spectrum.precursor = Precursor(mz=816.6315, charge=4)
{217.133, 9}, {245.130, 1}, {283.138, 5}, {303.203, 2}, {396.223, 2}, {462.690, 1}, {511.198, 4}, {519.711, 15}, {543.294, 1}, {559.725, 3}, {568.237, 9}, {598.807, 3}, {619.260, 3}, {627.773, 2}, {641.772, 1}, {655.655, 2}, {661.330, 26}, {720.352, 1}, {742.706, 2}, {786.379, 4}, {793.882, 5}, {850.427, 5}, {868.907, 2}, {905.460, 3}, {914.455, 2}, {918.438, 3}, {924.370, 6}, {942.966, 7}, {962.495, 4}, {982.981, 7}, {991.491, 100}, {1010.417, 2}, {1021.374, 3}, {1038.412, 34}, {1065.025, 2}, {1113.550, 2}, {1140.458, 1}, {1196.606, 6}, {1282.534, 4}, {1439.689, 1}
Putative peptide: DDIAHNEENPFPGQLFNEPHGPNVYEGVK
Conf.: 0.90
Modifications: none | Theoretical neutral mass: 3262.4956 Da | Mass error: +0.4 ppm | Bonds covered: 12 of 28 | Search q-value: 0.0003 | Measured neutral mass: 3262.497 Da | Order taken from the database: D1-E8, N17-E18, P19-H20, G21-E26, G27-K29
Matched peaks: y3+ at 303.203 | y9+ at 962.495 | y11+ at 1196.606 | y11++ at 598.807 | y13+ at 1439.689 | y13++ at 720.352 | y14++ at 793.882 | y15++ at 850.427 | y16++ at 914.455 | y17++ at 942.966 | y18++ at 991.491 | y18+++ at 661.330 | y19++ at 1065.025 | y20++ at 1113.550 | y20+++ at 742.706 | b8+ at 924.370 | b8++ at 462.690 | b9+ at 1038.412 | b9++ at 519.711 | b10++ at 568.237 | b11+ at 1282.534 | b11++ at 641.772 | y18-NH3++ at 982.981 | b9-NH3++ at 511.198 | b10-NH3++ at 559.725 | a9+ at 1010.417 | int. PF-CO at 217.133 | int. PF at 245.130 | int. PGQ at 283.138 | int. PGQL at 396.223 | int. PGQLF at 543.294

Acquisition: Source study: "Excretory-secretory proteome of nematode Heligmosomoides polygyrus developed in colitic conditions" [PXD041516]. The sample material stems from Heligmosomoides polygyrus bakeri. Conditions of this sample: material: excretory-secretory products; time: L4 stage (6 days post infection). Enzyme used for proteolysis: trypsin. MS instrument: LTQ Orbitrap Elite.